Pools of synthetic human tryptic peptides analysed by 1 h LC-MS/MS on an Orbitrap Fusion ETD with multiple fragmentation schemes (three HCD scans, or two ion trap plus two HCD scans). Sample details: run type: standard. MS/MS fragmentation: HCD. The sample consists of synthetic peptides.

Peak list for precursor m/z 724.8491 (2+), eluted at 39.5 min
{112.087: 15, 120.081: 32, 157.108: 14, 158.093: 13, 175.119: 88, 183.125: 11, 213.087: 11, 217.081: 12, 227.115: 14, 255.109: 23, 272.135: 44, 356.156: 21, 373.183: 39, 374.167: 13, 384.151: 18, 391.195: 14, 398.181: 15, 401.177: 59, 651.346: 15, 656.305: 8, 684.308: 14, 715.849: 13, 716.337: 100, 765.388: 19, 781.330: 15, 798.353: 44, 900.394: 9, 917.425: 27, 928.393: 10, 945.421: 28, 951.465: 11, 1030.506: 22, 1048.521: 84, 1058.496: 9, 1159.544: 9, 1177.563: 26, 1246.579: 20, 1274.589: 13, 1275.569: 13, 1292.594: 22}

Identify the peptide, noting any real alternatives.
RDEPWNFISER [99%]

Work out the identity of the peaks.
112.087 Imm-R-NH3 | 120.081 Imm-F | 157.108 y1-H2O | 158.093 y1-NH3 | 175.119 y1 | 217.081 internal SE | 255.109 b2-NH3 | 272.135 b2 | 373.183 a3 | 374.167 y3-NH3 | 384.151 b3-NH3 | 391.195 y3 | 398.181 internal PWN | 401.177 b3 | 651.346 y5 | 684.308 b5 | 715.849 p-H2O 2+ | 716.337 p-NH3 2+ | 765.388 y6 | 781.330 b6-NH3 | 798.353 b6 | 917.425 a7 | 928.393 b7-NH3 | 945.421 b7 | 951.465 y7 | 1030.506 y8-H2O | 1048.521 y8 | 1058.496 b8 | 1159.544 y9-H2O | 1177.563 y9 | 1246.579 a10 | 1274.589 b10 | 1275.569 y10-NH3 | 1292.594 y10

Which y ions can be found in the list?
y1, y3, y5, y6, y7, y8, y9 and y10.